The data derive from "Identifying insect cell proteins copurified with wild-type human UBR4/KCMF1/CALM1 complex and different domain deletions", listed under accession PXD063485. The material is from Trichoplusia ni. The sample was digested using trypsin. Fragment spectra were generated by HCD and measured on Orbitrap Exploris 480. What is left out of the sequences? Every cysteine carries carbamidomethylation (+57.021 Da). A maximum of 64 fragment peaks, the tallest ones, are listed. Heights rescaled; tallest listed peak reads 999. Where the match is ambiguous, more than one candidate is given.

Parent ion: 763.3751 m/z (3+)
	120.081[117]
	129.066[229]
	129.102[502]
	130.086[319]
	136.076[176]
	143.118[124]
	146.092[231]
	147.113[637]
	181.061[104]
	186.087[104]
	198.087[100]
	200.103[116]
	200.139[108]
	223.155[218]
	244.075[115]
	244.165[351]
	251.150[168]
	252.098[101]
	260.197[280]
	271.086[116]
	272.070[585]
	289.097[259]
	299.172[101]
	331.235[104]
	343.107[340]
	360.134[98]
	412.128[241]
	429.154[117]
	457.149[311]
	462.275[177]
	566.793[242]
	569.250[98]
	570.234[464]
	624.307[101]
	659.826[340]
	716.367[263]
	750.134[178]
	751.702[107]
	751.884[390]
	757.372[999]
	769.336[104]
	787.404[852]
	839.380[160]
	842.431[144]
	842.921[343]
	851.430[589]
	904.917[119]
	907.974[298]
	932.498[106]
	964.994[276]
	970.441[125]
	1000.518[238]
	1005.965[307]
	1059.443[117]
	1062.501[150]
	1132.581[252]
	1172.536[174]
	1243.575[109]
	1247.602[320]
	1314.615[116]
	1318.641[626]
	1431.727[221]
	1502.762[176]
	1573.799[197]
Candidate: QCANLQAAIADAEQRGEMALK [99%]
PTMs: only the fixed ones; Calculated mass: 2287.1049 Da; Precursor mass error: -0.6 ppm; Bonds covered: 15 of 20; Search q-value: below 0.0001; Observed mass: 2287.103 Da; Residues the ladder does not order: Q1-C2, A12-E13, Q14-E17
Ions assigned: 757.372 -> p-H2O(3+); 787.404 -> y_15(2+); 147.113 -> y_1; 1318.641 -> y_12; 851.430 -> y_16(2+); 272.070 -> b_2-NH3; 129.102 -> y_1-H2O; 570.234 -> b_5-NH3; 751.884 -> y_14(2+); 842.921 -> y_16-NH3(2+); 659.826 -> y_12(2+); 343.107 -> b_3-NH3; 1247.602 -> y_11; 130.086 -> y_1-NH3; 457.149 -> b_4-NH3; 1005.965 -> b_19-H2O(2+); 907.974 -> y_17(2+); 260.197 -> y_2; 964.994 -> y_18(2+); 716.367 -> y_13(2+); 289.097 -> b_2; 1132.581 -> y_10; 566.793 -> y_10(2+); 1000.518 -> y_19(2+); 1431.727 -> y_13; 1573.799 -> y_15; 462.275 -> y_4; 1502.762 -> y_14; 839.380 -> b_8-H2O; 1062.501 -> b_20-H2O(2+); 842.431 -> y_16-H2O(2+); 970.441 -> b_18-H2O(2+); 904.917 -> b_17-H2O(2+); 200.103 -> int. QA; 271.086 -> b_2-H2O; 932.498 -> y_8; 186.087 -> int. AN; 331.235 -> y_3; 769.336 -> b_7-NH3; 624.307 -> y_11(2+); 299.172 -> int. ANL; 360.134 -> b_3; 569.250 -> b_5-H2O